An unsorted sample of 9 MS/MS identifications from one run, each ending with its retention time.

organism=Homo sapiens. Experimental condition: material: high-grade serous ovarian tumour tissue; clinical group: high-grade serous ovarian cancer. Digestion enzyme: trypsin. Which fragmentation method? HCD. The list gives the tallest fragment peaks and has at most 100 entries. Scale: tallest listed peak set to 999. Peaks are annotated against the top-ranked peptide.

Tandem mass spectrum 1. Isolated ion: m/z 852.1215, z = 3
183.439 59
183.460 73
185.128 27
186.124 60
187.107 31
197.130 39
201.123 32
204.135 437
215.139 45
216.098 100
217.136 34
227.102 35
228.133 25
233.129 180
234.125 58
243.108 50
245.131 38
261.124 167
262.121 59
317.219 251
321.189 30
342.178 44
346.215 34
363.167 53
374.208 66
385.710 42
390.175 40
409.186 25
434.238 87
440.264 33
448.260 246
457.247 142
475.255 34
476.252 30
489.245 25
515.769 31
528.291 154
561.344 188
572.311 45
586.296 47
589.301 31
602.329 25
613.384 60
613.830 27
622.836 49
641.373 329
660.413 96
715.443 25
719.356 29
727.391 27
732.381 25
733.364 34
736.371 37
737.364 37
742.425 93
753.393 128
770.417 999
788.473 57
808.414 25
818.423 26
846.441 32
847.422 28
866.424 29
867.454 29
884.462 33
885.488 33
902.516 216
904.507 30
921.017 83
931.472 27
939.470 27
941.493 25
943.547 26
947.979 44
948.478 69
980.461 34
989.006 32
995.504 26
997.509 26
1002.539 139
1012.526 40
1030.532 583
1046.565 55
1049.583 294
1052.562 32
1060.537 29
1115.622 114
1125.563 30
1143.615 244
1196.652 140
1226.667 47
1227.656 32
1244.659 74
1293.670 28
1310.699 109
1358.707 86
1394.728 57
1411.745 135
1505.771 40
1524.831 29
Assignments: {"204.135": "y2+ +GK", "317.219": "y3+ +L", "448.260": "y4+ +M", "561.344": "y5+ +L", "660.413": "y6+ +V", "788.473": "y7+ +Q", "902.516": "y8+ +N", "1049.583": "y9+ +F", "1196.652": "y10+ +F", "1310.699": "y11+ +N", "1411.745": "y12+ +T", "1524.831": "y13+ +I", "457.247": "b4+", "528.291": "b5+ +A", "641.373": "b6+ +I", "321.189": "b6++", "770.417": "b7+ +E", "385.710": "b7++", "434.238": "b8++ +P", "1030.532": "b9+ +Y", "515.769": "b9++", "1143.615": "b10+ +I", "572.311": "b10++", "1244.659": "b11+ +T", "622.836": "b11++", "1358.707": "b12+ +N", "1505.771": "b13+ +F", "753.393": "b13++", "947.979": "b16++ +FNQ", "997.509": "b17++ +V", "186.124": "y2-H2O+", "187.107": "y2-NH3+", "885.488": "y8-NH3+", "1293.670": "y11-NH3+", "1394.728": "y12-NH3+", "884.462": "y15-NH3++", "1012.526": "b9-H2O+", "1226.667": "b11-H2O+", "613.830": "b11-H2O++", "818.423": "b14-NH3++", "939.470": "b16-NH3++", "989.006": "b17-NH3++", "742.425": "a7+", "1002.539": "a9+", "1115.622": "a10+", "846.441": "p-NH3+++", "185.128": "int. AI", "197.130": "int. IT-H2O", "215.139": "int. IT", "216.098": "int. TN", "217.136": "int. LM-CO", "227.102": "int. EP", "228.133": "int. QV", "233.129": "int. PY-CO", "234.125": "int. NF-CO", "243.108": "int. NQ", "245.131": "int. LM", "261.124": "int. PY", "262.121": "int. NF", "342.178": "int. NQV", "363.167": "int. TNF", "374.208": "int. PYI", "390.175": "int. FNQ", "409.186": "int. NFF", "475.255": "int. PYIT", "476.252": "int. ITNF", "489.245": "int. FNQV", "589.301": "int. PYITN", "736.371": "int. PYITNF", "948.478": "b16++ M+1"}
Leading candidate: RTAQAIEPYITNFFNQVLMLGK, probability 0.99
Eluted at 244.0 min

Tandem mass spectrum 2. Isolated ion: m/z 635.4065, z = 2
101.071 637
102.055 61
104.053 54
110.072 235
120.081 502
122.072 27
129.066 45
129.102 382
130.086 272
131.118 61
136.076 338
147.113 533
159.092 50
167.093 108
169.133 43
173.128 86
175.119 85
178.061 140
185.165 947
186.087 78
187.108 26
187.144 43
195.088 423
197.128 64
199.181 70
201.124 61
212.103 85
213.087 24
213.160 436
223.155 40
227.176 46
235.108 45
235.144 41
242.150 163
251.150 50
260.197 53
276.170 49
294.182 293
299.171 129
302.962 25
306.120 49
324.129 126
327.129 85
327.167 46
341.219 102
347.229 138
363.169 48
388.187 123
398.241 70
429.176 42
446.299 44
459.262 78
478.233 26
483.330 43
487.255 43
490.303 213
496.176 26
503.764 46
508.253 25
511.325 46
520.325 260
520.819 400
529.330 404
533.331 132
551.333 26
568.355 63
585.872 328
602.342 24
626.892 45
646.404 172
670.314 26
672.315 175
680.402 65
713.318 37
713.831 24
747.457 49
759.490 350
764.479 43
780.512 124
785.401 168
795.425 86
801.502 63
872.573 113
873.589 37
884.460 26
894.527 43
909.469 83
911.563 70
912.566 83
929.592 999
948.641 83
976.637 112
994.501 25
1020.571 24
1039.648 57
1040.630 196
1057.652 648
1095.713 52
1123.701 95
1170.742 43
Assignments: {"147.113": "y1+ +K", "294.182": "y2+ +F", "490.303": "y4+ +PV", "646.404": "y5+ +R", "759.490": "y6+ +L", "872.573": "y7+ +L", "929.592": "y8+ +G", "1057.652": "y9+ +Q", "529.330": "y9++", "1170.742": "y10+ +L", "585.872": "y10++", "213.160": "b2+ +VL", "341.219": "b3+ +Q", "398.241": "b4+ +G", "511.325": "b5+ +L", "780.512": "b7+ +LR", "976.637": "b9+ +PV", "1123.701": "b10+ +F", "129.102": "y1-H2O+", "130.086": "y1-NH3+", "276.170": "y2-H2O+", "912.566": "y8-NH3+", "1040.630": "y9-NH3+", "520.819": "y9-NH3++", "185.165": "a2+", "483.330": "a5+", "948.641": "a9+", "1095.713": "a10+", "626.892": "p-NH3++", "169.133": "int. PV-CO", "186.087": "int. QG", "197.128": "int. PV", "199.181": "int. LL-CO", "227.176": "int. LL", "242.150": "int. LQ", "299.171": "int. LQG", "101.071": "imm(Q)", "120.081": "imm(F)"}
Leading candidate: VLQGLLRPVFK, probability 0.99
Eluted at 157.4 min

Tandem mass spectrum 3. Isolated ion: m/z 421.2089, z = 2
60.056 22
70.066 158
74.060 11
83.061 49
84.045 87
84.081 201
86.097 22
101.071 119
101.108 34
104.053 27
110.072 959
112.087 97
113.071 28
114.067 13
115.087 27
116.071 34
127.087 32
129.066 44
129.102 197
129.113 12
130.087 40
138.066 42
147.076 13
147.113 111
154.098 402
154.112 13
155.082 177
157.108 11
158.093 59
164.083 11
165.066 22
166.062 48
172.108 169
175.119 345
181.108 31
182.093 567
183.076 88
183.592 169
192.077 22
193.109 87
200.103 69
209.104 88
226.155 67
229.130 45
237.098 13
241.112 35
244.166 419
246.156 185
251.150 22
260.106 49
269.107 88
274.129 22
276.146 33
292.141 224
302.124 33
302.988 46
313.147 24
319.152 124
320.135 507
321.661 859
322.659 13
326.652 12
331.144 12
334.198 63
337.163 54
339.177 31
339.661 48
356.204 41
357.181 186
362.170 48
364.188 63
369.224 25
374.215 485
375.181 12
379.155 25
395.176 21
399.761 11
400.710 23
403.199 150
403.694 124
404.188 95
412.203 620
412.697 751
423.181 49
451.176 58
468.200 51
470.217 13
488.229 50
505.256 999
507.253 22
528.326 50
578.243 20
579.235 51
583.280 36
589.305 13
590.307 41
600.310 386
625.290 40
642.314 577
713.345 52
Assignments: {"175.119": "y1+ +R", "246.156": "y2+ +A", "374.215": "y3+ +Q", "505.256": "y4+ +M", "642.314": "y5+ +H", "321.661": "y5++", "713.345": "y6+ +A", "357.181": "y6++", "200.103": "b2+ +QA", "337.163": "b3+ +H", "468.200": "b4+ +M", "157.108": "y1-H2O+", "158.093": "y1-NH3+", "229.130": "y2-NH3+", "356.204": "y3-H2O+", "488.229": "y4-NH3+", "625.290": "y5-NH3+", "313.147": "y5-NH3++", "182.093": "b2-H2O+", "183.076": "b2-NH3+", "319.152": "b3-H2O+", "320.135": "b3-NH3+", "451.176": "b4-NH3+", "579.235": "b5-NH3+", "101.071": "a1+", "172.108": "a2+", "412.203": "p-H2O++", "412.697": "p-NH3++", "181.108": "int. AH-CO", "209.104": "int. AH", "241.112": "int. HM-CO", "260.106": "int. MQ", "269.107": "int. HM", "331.144": "int. MQA", "84.045": "imm(Q-NH3)", "104.053": "imm(M)", "110.072": "imm(H)", "112.087": "imm(R-NH3)", "129.113": "imm(R)"}
Leading candidate: QAHMQAR, probability 0.99
Eluted at 11.4 min

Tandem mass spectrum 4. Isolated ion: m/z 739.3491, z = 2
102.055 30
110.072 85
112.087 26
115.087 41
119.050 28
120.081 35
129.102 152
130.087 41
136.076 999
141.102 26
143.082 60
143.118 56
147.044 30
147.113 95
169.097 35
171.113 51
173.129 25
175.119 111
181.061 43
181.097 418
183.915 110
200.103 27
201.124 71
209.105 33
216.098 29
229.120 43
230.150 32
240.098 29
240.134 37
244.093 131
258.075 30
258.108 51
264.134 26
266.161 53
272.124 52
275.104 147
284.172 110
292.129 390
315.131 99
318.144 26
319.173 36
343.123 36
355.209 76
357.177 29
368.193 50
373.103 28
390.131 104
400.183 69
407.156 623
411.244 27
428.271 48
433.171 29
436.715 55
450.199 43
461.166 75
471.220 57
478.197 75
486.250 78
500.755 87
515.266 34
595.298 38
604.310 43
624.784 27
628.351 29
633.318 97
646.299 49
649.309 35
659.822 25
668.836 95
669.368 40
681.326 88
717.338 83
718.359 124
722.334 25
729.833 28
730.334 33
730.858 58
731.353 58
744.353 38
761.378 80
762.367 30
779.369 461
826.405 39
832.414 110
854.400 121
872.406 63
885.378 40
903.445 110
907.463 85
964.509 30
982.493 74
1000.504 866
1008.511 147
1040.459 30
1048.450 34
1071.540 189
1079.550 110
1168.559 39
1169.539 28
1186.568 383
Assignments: {"147.113": "y1+ +K", "284.172": "y2+ +H", "355.209": "y3+ +A", "486.250": "y4+ +M", "633.318": "y5+ +F", "761.378": "y6+ +Q", "832.414": "y7+ +A", "903.445": "y8+ +A", "1000.504": "y9+ +P", "500.755": "y9++", "1071.540": "y10+ +A", "1186.568": "y11+ +D", "292.129": "b2+ +YQ", "407.156": "b3+ +D", "478.197": "b4+ +A", "129.102": "y1-H2O+", "130.087": "y1-NH3+", "266.161": "y2-H2O+", "744.353": "y6-NH3+", "1168.559": "y11-H2O+", "1169.539": "y11-NH3+", "649.309": "y12-NH3++", "275.104": "b2-NH3+", "390.131": "b3-NH3+", "461.166": "b4-NH3+", "264.134": "a2+", "450.199": "a4+", "115.087": "int. AA-CO", "141.102": "int. AP-CO", "143.082": "int. AA", "169.097": "int. AP", "200.103": "int. AQ", "209.105": "int. AH", "216.098": "int. QD-CO", "240.134": "int. APA", "244.093": "int. QD", "315.131": "int. QDA", "368.193": "int. PAAQ", "646.299": "int. PAAQFM", "110.072": "imm(H)", "120.081": "imm(F)", "136.076": "imm(Y)"}
Leading candidate: YQDAPAAQFMAHK, probability 0.99
Eluted at 87.6 min

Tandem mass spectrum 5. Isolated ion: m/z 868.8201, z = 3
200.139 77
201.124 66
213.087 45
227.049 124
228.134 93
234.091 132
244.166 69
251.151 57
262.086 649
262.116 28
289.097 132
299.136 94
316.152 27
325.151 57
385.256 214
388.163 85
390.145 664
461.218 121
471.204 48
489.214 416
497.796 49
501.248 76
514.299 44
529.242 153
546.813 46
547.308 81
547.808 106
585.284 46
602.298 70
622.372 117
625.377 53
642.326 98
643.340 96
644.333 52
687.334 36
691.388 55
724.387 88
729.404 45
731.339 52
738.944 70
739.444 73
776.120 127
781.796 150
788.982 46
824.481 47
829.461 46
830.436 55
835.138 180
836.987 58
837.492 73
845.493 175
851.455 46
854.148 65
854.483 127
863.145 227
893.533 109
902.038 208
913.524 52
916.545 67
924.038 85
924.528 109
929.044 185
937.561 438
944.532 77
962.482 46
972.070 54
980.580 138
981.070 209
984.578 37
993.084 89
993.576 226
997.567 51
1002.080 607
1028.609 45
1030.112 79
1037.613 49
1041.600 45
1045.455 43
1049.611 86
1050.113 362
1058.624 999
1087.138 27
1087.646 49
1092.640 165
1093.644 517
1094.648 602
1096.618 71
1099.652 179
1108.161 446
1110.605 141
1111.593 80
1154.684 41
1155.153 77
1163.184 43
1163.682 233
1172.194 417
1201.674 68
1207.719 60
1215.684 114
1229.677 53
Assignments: {"385.256": "y3+ +PLR", "514.299": "y4+ +E", "497.796": "y8++", "738.944": "y12++", "845.493": "y14++ +NV", "902.038": "y15++ +L", "937.561": "y16++ +A", "1002.080": "y17++ +E", "1058.624": "y18++ +L", "1108.161": "y19++ +V", "1172.194": "y20++ +Q", "781.796": "y20+++", "835.138": "y21+++ +C[+57.0215]", "262.086": "b2+ +TC[+57.0215]", "390.145": "b3+ +Q", "489.214": "b4+ +V", "602.298": "b5+ +L", "731.339": "b6+ +E", "1110.605": "b19++", "836.987": "y14-NH3++", "893.533": "y15-NH3++", "929.044": "y16-NH3++", "993.084": "y17-H2O++", "993.576": "y17-NH3++", "1049.611": "y18-H2O++", "1050.113": "y18-NH3++", "1099.652": "y19-NH3++", "1163.184": "y20-H2O++", "1163.682": "y20-NH3++", "471.204": "b4-H2O+", "234.091": "a2+", "461.218": "a4+", "863.145": "p-NH3+++", "200.139": "int. QV-CO", "228.134": "int. QV", "289.097": "int. C[+57.0215]Q", "388.163": "int. C[+57.0215]QV", "501.248": "int. C[+57.0215]QVL", "739.444": "y12++ M+1", "837.492": "y14-NH3++ M+1"}
Leading candidate: TC[+57.0215]QVLEALNVLVNRPNIREPLR, probability 0.99
Eluted at 210.4 min

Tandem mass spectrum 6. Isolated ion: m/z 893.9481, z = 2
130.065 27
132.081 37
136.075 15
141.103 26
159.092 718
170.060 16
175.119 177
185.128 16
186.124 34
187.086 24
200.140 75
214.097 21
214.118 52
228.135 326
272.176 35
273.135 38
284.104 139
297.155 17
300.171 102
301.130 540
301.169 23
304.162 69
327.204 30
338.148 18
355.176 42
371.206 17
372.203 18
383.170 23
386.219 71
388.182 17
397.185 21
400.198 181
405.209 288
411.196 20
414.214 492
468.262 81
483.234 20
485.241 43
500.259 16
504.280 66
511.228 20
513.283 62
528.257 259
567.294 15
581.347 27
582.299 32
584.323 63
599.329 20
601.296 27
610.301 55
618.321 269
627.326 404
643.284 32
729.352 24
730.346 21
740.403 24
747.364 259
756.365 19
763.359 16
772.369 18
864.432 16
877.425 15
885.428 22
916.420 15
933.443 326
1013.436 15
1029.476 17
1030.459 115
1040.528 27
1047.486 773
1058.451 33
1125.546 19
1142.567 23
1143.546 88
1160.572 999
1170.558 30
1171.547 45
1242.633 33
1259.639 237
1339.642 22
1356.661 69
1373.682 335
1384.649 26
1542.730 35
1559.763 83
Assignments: {"175.119": "y1+ +R", "304.162": "y2+ +E", "405.209": "y3+ +T", "504.280": "y4+ +V", "618.321": "y5+ +N", "747.364": "y6+ +E", "933.443": "y7+ +W", "1047.486": "y8+ +N", "1160.572": "y9+ +I", "1259.639": "y10+ +V", "1373.682": "y11+ +N", "1559.763": "y12+ +W", "228.135": "b2+ +[+43.0058]-AI", "414.214": "b3+ +W", "528.257": "b4+ +N", "627.326": "b5+ +V", "740.403": "b6+ +I", "1040.528": "b8+ +NW", "388.182": "y3-NH3+", "601.296": "y5-NH3+", "729.352": "y6-H2O+", "916.420": "y7-NH3+", "1029.476": "y8-H2O+", "1030.459": "y8-NH3+", "1142.567": "y9-H2O+", "1143.546": "y9-NH3+", "1356.661": "y11-NH3+", "1542.730": "y12-NH3+", "511.228": "b4-NH3+", "610.301": "b5-NH3+", "200.140": "a2+", "386.219": "a3+", "500.259": "a4+", "599.329": "a5+", "885.428": "p-NH3++", "186.124": "int. NV-CO", "214.118": "int. NV", "272.176": "int. IW-CO", "273.135": "int. WN-CO", "300.171": "int. IW", "301.130": "int. WN", "327.204": "int. NVI", "400.198": "int. WNV", "513.283": "int. IWNV", "159.092": "imm(W)"}
Leading candidate: [+43.0058]-AIWNVINWENVTER, probability 0.99
Eluted at 245.7 min

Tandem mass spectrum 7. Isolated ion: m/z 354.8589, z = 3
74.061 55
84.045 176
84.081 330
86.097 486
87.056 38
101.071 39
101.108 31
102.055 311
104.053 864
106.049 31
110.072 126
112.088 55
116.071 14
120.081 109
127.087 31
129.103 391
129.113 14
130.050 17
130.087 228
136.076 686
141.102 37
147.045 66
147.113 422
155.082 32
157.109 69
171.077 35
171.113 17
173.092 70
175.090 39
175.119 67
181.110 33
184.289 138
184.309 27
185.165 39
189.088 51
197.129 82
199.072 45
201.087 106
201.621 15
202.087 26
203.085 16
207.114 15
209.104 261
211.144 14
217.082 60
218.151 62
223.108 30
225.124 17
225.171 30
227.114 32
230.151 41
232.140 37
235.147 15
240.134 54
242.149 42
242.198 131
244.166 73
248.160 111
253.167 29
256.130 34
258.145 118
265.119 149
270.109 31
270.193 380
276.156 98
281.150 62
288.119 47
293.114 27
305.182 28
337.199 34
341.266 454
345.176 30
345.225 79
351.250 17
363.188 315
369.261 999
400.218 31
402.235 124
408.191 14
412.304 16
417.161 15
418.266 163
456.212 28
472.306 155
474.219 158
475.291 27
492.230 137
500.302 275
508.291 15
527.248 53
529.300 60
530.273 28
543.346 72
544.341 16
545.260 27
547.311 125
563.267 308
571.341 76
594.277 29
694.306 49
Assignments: {"147.113": "y1+ +K", "74.061": "y1++", "276.156": "y2+ +E", "363.188": "y3+ +S", "492.230": "y4+ +E", "563.267": "y5+ +A", "694.306": "y6+ +M", "270.193": "b2+ +RL", "369.261": "b3+ +V", "500.302": "b4+ +M", "571.341": "b5+ +A", "129.103": "y1-H2O+", "130.087": "y1-NH3+", "258.145": "y2-H2O+", "345.176": "y3-H2O+", "173.092": "y3-H2O++", "474.219": "y4-H2O+", "545.260": "y5-H2O+", "253.167": "b2-NH3+", "127.087": "b2-NH3++", "351.250": "b3-H2O+", "129.113": "a1+", "242.198": "a2+", "341.266": "a3+", "472.306": "a4+", "543.346": "a5+", "175.090": "int. MA-CO", "189.088": "int. ES-CO", "199.072": "int. ES-H2O", "201.087": "int. AE", "203.085": "int. MA", "217.082": "int. ES", "270.109": "int. AES-H2O", "288.119": "int. AES", "417.161": "int. AESE", "84.045": "imm(E-H2O)", "84.081": "imm(K-NH3)", "86.097": "imm(L/I)", "101.108": "imm(K)", "102.055": "imm(E)", "104.053": "imm(M)", "112.088": "imm(R-NH3)"}
Leading candidate: RLVMAESEK, probability 0.99
Eluted at 32.1 min

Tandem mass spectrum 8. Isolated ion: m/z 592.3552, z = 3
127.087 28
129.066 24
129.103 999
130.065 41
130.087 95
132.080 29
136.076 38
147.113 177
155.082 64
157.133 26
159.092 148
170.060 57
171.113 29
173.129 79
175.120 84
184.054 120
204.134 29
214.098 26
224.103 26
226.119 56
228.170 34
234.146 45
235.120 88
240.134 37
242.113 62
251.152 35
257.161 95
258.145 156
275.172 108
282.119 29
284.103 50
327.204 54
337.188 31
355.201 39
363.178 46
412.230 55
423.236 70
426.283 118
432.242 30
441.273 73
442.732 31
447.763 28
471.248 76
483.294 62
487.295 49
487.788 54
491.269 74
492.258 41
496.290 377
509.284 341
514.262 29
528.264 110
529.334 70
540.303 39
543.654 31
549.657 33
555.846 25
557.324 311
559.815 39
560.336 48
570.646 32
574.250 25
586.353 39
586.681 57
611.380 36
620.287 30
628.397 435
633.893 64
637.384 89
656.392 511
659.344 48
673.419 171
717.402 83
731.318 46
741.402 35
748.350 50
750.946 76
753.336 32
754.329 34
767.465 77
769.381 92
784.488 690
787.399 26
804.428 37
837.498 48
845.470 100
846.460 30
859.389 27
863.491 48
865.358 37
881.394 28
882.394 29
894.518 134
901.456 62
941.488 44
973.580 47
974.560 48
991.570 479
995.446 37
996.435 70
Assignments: {"147.113": "y1+ +K", "275.172": "y2+ +Q", "412.230": "y3+ +H", "509.284": "y4+ +P", "637.384": "y5+ +K", "837.498": "y7+ +SI", "894.518": "y8+ +G", "447.763": "y8++", "991.570": "y9+ +P", "496.290": "y9++", "560.336": "y10++ +K", "426.283": "b4+", "557.324": "b5+ +M", "656.392": "b6+ +V", "784.488": "b7+ +K", "441.273": "b8++ +P", "633.893": "b12++", "750.946": "b14++ +PH", "129.103": "y1-H2O+", "130.087": "y1-NH3+", "257.161": "y2-H2O+", "258.145": "y2-NH3+", "492.258": "y4-NH3+", "540.303": "b5-NH3+", "767.465": "b7-NH3+", "628.397": "a6+", "586.353": "p-H2O+++", "586.681": "p-NH3+++", "127.087": "int. PG-CO", "155.082": "int. PG", "171.113": "int. GL", "224.103": "int. PGS-H2O", "228.170": "int. VK", "235.120": "int. PH", "242.113": "int. PGS", "355.201": "int. PGSI", "363.178": "int. PHQ", "483.294": "int. PGSIK"}
Leading candidate: RGLVMVKPGSIKPHQK, probability 0.99
Eluted at 49.6 min

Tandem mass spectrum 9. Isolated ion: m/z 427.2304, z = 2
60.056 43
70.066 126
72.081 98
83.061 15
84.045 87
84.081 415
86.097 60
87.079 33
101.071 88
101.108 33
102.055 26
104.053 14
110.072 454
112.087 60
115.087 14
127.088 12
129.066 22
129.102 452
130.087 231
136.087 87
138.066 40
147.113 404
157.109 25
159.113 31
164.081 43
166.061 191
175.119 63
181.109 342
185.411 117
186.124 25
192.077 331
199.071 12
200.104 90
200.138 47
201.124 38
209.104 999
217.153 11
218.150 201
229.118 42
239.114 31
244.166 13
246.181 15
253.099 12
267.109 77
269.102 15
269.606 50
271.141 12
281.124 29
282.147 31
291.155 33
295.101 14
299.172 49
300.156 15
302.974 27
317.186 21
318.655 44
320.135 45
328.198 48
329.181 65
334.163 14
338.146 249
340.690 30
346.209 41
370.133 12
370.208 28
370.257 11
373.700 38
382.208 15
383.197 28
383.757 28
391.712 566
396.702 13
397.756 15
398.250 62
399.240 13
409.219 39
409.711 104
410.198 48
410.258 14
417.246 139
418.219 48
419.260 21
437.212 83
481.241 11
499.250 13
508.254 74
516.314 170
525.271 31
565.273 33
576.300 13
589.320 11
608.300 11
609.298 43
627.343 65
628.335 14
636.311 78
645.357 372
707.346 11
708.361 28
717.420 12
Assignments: {"147.113": "y1+ +K", "218.150": "y2+ +A", "346.209": "y3+ +Q", "417.246": "y4+ +A", "516.314": "y5+ +V", "645.357": "y6+ +E", "391.712": "y7++ +H", "209.104": "b2+ +AH", "338.146": "b3+ +E", "437.212": "b4+ +V", "508.254": "b5+ +A", "636.311": "b6+ +Q", "318.655": "b6++", "707.346": "b7+ +A", "129.102": "y1-H2O+", "130.087": "y1-NH3+", "200.138": "y2-H2O+", "201.124": "y2-NH3+", "328.198": "y3-H2O+", "329.181": "y3-NH3+", "627.343": "y6-H2O+", "628.335": "y6-NH3+", "383.197": "y7-NH3++", "320.135": "b3-H2O+", "181.109": "a2+", "409.219": "a4+", "200.104": "int. AQ", "229.118": "int. EV", "239.114": "int. HE-CO", "267.109": "int. HE", "271.141": "int. AQA", "282.147": "int. EVA-H2O", "299.172": "int. VAQ", "300.156": "int. EVA", "370.208": "int. VAQA", "72.081": "imm(V)", "84.045": "imm(E-H2O)", "84.081": "imm(K-NH3)", "101.071": "imm(Q)", "101.108": "imm(K)", "102.055": "imm(E)", "110.072": "imm(H)"}
Leading candidate: AHEVAQAK, probability 0.99
Eluted at 11.3 min